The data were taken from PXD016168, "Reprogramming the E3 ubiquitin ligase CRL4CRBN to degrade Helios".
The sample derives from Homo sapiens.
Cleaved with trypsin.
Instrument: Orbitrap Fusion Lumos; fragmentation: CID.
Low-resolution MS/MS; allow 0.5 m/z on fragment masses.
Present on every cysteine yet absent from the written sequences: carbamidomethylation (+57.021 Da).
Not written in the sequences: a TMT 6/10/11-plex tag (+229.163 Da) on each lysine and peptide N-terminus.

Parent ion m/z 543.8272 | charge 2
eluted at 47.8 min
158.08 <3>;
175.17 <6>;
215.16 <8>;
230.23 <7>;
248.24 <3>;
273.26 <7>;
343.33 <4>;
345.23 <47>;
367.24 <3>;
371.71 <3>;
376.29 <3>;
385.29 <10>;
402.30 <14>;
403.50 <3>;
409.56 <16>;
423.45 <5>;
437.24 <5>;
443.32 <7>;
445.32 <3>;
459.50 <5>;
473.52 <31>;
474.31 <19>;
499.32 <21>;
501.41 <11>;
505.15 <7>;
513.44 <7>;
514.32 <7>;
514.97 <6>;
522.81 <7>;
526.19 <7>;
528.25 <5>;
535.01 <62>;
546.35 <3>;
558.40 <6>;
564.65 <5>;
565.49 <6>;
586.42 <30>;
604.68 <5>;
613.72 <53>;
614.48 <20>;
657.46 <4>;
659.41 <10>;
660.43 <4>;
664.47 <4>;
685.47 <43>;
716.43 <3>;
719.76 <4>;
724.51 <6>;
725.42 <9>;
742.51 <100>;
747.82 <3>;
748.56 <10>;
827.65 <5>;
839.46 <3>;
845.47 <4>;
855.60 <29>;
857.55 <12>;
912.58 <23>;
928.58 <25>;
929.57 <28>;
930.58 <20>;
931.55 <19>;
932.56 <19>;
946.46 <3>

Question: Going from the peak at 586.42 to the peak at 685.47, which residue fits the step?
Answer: The gap amounts to 99.05; the matching residue is valine (V) at residue mass 99.07.

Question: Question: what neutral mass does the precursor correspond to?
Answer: Multiplying (m/z − 1.00728) by 2 gives a neutral mass of 1085.640 Da.

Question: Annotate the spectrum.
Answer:
175.17  y1 +R
402.30  y4 +GLG
501.41  y5 +V
614.48  y6 +L
742.51  y7 +Q
586.42  b3 +DQL
685.47  b4 +V
855.60  b6 +GL
912.58  b7 +G
158.08  y1-NH3
215.16  y2-NH3
385.29  y4-NH3
725.42  b5-NH3
445.32  a2
558.40  a3
657.46  a4
345.23  b1 or y3
535.01  precursor-H2O++

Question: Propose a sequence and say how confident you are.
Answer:
1. DQLVGLGR [99%]

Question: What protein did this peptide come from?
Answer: Elongator complex protein 1 (ELP1, O95163), residues 1043 to 1050.